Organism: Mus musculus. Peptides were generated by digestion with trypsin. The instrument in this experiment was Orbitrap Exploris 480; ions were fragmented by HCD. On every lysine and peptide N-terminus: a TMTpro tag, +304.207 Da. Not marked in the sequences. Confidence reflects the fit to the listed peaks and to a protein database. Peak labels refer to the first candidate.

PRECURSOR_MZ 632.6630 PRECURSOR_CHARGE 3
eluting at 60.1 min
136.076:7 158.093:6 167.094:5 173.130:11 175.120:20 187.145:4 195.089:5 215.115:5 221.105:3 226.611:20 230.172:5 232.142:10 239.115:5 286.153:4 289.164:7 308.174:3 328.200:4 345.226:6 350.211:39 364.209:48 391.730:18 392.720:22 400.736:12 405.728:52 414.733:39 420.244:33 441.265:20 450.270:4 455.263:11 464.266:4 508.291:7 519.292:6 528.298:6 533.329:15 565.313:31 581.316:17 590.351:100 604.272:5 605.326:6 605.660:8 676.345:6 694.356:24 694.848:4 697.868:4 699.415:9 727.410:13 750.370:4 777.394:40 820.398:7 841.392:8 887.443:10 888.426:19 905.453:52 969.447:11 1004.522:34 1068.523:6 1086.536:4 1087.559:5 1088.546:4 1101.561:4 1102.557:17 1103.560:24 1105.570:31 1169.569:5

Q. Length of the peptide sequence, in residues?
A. Number of residues: 14.

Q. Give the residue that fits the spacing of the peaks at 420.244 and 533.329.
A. The match is leucine or isoleucine (L/I): gap 113.085, residue mass 113.084.

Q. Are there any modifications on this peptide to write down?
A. Yes, oxidation on M8.

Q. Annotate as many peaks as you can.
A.
| m/z | ion |
|---|---|
| 175.12 | y1 |
| 232.14 | y2 |
| 345.23 | y3 |
| 508.29 | y4 |
| 565.31 | y5 |
| 694.36 | y6 |
| 841.39 | y7 |
| 969.45 | y8 |
| 1068.52 | y9 |
| 1169.57 | y10 |
| 420.24 | b1 |
| 533.33 | b2 |
| 590.35 | b3 |
| 727.41 | b4 |
| 364.21 | b4++ |
| 414.73 | b5++ |
| 464.27 | b6++ |
| 528.30 | b7++ |
| 694.85 | b10++ |
| 158.09 | y1-NH3 |
| 215.12 | y2-NH3 |
| 328.20 | y3-NH3 |
| 676.35 | y6-H2O |
| 777.39 | y7-CH4SO |
| 905.45 | y8-CH4SO |
| 1004.52 | y9-CH4SO |
| 1105.57 | y10-CH4SO |
| 405.73 | b5-H2O++ |
| 455.26 | b6-H2O++ |
| 519.29 | b7-H2O++ |
| 699.42 | a4 |
| 167.09 | internal GH-CO |
| 195.09 | internal GH |
| 221.11 | internal HT-H2O |
| 239.12 | internal HT |
| 308.17 | internal LGH |
| 136.08 | imm Y |

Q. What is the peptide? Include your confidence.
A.
  DLGHTVQM[Oxidation]EGYLGR - very high, 99%

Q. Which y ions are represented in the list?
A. y1, y2, y3, y4, y5, y6, y7, y8, y9 and y10.